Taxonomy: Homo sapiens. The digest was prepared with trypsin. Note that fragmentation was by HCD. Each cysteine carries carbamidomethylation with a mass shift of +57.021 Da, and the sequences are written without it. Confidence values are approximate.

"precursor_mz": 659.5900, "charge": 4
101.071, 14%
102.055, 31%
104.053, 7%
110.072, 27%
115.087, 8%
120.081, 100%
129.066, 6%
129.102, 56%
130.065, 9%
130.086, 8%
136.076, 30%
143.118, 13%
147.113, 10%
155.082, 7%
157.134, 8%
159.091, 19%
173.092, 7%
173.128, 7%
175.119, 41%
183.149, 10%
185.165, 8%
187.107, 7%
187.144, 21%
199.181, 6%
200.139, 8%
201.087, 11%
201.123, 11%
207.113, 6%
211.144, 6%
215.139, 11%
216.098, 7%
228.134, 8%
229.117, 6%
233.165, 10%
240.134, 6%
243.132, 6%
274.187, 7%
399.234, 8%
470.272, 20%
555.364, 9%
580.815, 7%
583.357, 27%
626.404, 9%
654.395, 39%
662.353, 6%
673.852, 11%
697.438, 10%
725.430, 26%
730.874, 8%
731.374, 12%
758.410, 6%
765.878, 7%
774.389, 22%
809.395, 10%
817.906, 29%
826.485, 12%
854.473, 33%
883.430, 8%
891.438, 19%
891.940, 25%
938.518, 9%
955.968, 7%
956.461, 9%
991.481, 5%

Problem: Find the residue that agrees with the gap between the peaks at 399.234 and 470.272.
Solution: A difference of 71.038 is observed; it matches alanine (A), residue mass 71.037.

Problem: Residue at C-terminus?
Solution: R, arginine.

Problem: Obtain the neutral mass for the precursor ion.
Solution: (m/z − 1.00728) × 4 = 2634.331 Da.

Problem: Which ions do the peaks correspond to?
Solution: 101.071 -> Imm-Q, 102.055 -> Imm-E, 104.053 -> Imm-M, 120.081 -> Imm-F, 159.091 -> Imm-W, 173.092 -> int(EA-CO), 175.119 -> y1, 201.087 -> int(EA), 215.139 -> int(LE-CO), 243.132 -> int(LE), 399.234 -> b3, 470.272 -> b4, 555.364 -> a5, 580.815 -> y9 2+, 583.357 -> b5, 654.395 -> b6, 673.852 -> y10 2+, 697.438 -> a7, 725.430 -> b7, 730.874 -> y11 2+, 731.374 -> y11 2+ iso1, 765.878 -> y12-NH3 2+, 774.389 -> y12 2+, 809.395 -> y13-NH3 2+, 817.906 -> y13 2+, 854.473 -> b8, 891.438 -> y14 2+, 891.940 -> y14 2+ iso1, 955.968 -> y15 2+, 956.461 -> y15 2+ iso1, 991.481 -> y16 2+

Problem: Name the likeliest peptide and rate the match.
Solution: RLEALAAEFSSNWQKEAMRLER
Probability: 99%
Other contenders: -

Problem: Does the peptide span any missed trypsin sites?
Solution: The count is 3, after R1, K15 and R19.